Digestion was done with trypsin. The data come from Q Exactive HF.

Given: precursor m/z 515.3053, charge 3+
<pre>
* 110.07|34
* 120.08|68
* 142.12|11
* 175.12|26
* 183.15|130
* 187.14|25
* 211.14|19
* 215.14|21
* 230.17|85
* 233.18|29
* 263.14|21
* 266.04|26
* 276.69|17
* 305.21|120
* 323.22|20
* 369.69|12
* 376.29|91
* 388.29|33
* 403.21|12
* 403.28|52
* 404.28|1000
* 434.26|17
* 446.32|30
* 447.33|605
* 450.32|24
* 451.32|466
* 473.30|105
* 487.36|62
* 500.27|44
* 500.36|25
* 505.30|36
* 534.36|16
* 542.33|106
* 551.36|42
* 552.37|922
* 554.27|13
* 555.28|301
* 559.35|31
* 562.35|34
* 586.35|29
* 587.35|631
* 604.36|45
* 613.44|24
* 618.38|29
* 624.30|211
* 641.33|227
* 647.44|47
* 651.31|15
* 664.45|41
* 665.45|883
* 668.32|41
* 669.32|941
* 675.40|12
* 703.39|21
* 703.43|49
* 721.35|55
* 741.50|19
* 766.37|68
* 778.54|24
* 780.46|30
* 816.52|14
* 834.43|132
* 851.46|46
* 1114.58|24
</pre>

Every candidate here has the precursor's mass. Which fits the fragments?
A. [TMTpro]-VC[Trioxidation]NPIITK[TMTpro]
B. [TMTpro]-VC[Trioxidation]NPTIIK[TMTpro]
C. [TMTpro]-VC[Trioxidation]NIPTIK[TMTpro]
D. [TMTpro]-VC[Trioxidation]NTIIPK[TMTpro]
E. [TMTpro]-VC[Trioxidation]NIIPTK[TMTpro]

[TMTpro]-VC[Trioxidation]NPIITK[TMTpro], option A. Matching b and y ions: 9 for A, 6 for B, 5 for C, 4 for D and 6 for E.

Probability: 90%
Annotation: y1 = 451.32, y2 = 552.37, y2 2+ = 276.69, y3 = 665.45, y4 = 778.54, b1 = 404.28, b2 = 555.28, b3 = 669.32, b4 = 766.37, y2-H2O = 534.36, y3-H2O = 647.44, b3-H2O = 651.31, a1 = 376.29, a3 = 641.33, internal PI-CO = 183.15, internal IT-CO = 187.14, internal PI = 211.14, internal IT = 215.14, internal C[Trioxidation]N = 266.04, tag ion = 305.21